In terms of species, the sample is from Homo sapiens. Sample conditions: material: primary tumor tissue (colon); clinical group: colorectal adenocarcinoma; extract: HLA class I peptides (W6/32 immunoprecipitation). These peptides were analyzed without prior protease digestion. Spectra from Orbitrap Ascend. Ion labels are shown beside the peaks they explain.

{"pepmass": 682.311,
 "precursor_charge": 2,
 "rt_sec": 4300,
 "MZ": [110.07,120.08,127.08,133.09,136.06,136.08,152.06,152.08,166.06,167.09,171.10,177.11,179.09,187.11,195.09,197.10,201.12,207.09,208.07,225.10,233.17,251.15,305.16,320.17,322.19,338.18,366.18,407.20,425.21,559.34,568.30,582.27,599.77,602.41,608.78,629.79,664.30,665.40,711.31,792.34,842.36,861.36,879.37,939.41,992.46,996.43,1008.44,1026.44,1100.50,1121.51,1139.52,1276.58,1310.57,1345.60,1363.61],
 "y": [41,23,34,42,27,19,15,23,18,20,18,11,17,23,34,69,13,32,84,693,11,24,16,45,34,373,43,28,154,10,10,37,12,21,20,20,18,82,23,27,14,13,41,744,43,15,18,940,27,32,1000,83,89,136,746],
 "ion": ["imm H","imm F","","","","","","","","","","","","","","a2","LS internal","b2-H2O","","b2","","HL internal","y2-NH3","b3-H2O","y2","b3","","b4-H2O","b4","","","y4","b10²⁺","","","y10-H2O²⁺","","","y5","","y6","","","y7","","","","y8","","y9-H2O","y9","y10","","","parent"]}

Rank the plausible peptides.
SHLSPMEMERF
Chance of being right: 99%

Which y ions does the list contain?
y2, y4, y5, y6, y7, y8, y9 and y10.